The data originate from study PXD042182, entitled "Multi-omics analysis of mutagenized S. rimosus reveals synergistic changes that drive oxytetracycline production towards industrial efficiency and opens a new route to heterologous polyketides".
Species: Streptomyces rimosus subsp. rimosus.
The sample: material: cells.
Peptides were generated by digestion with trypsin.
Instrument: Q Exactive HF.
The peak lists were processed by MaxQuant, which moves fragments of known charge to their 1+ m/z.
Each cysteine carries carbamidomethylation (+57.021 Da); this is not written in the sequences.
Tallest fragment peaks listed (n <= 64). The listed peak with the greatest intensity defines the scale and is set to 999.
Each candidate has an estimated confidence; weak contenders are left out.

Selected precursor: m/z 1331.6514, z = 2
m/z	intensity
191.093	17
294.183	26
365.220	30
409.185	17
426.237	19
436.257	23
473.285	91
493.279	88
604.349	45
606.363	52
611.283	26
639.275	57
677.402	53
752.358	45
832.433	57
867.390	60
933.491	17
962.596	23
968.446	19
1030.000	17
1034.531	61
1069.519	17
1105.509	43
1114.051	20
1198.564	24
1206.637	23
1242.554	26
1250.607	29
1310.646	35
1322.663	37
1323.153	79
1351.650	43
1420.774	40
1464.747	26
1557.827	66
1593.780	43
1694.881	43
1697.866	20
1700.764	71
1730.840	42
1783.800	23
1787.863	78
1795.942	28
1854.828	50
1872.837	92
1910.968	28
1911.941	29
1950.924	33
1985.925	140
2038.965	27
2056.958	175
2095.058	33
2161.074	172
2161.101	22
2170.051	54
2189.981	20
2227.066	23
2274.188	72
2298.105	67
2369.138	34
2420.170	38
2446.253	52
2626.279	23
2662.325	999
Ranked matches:
  TDGDLHIDTHHTIEDTALALGAAFK (prob. 0.90)
Modified residues: none; Elemental formula: C116H180N32O40; Calculated monoisotopic mass: 2661.3035 Da; Share of listed intensity explained: 72%; Bond coverage: 18 of 24; Species: Streptomyces rimosus; Neutral mass: 2661.288 Da
Annotated peaks: 294.183 is y2 +FK, 365.220 is y3 +A, 436.257 is y4 +A, 493.279 is y5 +G, 606.363 is y6 +L, 677.402 is y7 +A, 1206.637 is y12, 1420.774 is y14 +TI, 1557.827 is y15 +H, 1694.881 is y16 +H, 1795.942 is y17 +T, 1910.968 is y18 +D, 2161.101 is y20 +HI, 2274.188 is y21 +L, 2446.253 is y23 +GD, 639.275 is b6, 752.358 is b7 +I, 867.390 is b8 +D, 968.446 is b9 +T, 1105.509 is b10 +H, 1242.554 is b11 +H, 1700.764 is b15, 1872.837 is b17 +TA, 1985.925 is b18 +L, 2056.958 is b19 +A, 2170.051 is b20 +L, 2227.066 is b21 +G, 1114.051 is b21^2, 2298.105 is b22 +A, 2369.138 is b23 +A, 1783.800 is b16-H2O, 1854.828 is b17-H2O, 2038.965 is b19-H2O, 611.283 is a6, 1322.663 is prec-H2O^2, 1323.153 is prec-NH3^2, 2662.325 is prec